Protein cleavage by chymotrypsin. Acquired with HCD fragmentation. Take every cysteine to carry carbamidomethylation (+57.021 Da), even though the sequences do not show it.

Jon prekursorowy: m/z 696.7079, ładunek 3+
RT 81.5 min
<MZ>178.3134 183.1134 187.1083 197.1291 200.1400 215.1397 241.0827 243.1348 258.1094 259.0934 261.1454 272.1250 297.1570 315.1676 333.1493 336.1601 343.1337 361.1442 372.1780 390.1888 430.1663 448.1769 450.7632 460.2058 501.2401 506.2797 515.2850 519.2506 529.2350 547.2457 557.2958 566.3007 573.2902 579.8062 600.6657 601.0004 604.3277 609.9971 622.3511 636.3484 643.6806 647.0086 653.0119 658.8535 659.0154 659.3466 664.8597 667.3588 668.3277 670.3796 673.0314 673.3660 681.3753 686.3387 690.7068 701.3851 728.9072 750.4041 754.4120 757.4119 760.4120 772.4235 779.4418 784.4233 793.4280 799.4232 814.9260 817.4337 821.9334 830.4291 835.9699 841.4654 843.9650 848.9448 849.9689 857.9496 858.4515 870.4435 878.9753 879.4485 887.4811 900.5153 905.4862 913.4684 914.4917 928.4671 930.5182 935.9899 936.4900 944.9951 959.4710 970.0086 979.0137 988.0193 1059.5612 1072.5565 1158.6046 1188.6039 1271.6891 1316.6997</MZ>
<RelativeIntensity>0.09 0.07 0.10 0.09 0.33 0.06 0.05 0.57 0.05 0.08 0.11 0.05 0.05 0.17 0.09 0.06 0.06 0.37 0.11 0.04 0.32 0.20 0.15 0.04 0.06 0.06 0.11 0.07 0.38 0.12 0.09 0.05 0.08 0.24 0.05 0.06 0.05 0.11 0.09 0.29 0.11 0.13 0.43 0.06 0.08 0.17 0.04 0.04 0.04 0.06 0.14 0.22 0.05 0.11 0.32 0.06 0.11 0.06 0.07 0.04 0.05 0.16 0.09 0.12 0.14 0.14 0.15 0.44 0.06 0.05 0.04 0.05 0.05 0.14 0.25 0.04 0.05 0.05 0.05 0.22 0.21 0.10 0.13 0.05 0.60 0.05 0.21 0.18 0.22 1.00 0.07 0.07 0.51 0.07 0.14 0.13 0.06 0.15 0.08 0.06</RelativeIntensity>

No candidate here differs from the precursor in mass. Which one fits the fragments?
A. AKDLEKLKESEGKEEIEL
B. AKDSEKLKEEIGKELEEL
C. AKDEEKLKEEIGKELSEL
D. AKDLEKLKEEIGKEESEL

B, namely AKDSEKLKEEIGKELEEL.

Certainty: high
Ions assigned: 261.1454 [y2]; 390.1888 [y3]; 760.4120 [y6]; 817.4337 [y7]; 930.5182 [y8]; 1059.5612 [y9]; 1188.6039 [y10]; 1316.6997 [y11]; 658.8535 [y11++]; 779.4418 [y13++]; 843.9650 [y14++]; 887.4811 [y15++]; 944.9951 [y16++]; 673.0314 [y17+++]; 200.1400 [b2]; 315.1676 [b3]; 772.4235 [b7]; 900.5153 [b8]; 450.7632 [b8++]; 515.2850 [b9++]; 1158.6046 [b10]; 579.8062 [b10++]; 1271.6891 [b11]; 636.3484 [b11++]; 664.8597 [b12++]; 728.9072 [b13++]; 793.4280 [b14++]; 849.9689 [b15++]; 914.4917 [b16++]; 979.0137 [b17++]; 243.1348 [y2-H2O]; 372.1780 [y3-H2O]; 799.4232 [y7-H2O]; 878.9753 [y15-NH3++]; 935.9899 [y16-H2O++]; 936.4900 [y16-NH3++]; 183.1134 [b2-NH3]; 297.1570 [b3-H2O]; 754.4120 [b7-H2O]; 506.2797 [b9-H2O++]; 784.4233 [b14-H2O++]; 841.4654 [b15-NH3++]; 905.4862 [b16-H2O++]; 970.0086 [b17-H2O++]; 690.7068 [precursor-H2O+++]; 241.0827 [int EE-H2O]; 259.0934 [int EE]; 460.2058 [int KDSE]; 673.3660 [y17+++ 13C]